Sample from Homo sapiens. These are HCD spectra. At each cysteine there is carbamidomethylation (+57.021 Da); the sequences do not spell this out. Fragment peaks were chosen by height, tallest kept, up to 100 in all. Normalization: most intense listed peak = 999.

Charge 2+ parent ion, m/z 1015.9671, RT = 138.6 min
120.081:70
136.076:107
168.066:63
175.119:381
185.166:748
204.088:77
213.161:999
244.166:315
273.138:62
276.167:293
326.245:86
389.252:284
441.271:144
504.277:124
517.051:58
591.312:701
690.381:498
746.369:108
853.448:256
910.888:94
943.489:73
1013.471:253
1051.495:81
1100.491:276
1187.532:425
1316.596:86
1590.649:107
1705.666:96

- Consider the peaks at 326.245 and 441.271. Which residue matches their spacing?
  Gap of 115.026 observed, consistent with residue mass 115.027 for aspartate (D).

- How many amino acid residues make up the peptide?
  The peptide is 18 residues long.

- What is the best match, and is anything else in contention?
  VLLDGGCESSCYVSDITR
Certainty: confident, 99%

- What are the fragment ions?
  136.076: immonium Y, 175.119: y1, 185.166: a2, 213.161: b2, 276.167: y2, 326.245: b3, 389.252: y3, 441.271: b4, 504.277: y4, 591.312: y5, 690.381: y6, 853.448: y7, 1013.471: y8, 1100.491: y9, 1187.532: y10, 1316.596: y11, 1590.649: y14, 1705.666: y15

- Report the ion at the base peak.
  m/z 213.161 is assigned as b2, that is, the first 2 residues (VL), charge 1+.

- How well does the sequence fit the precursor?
  The error is +5.5 ppm, given a calculated m/z of 1015.9615.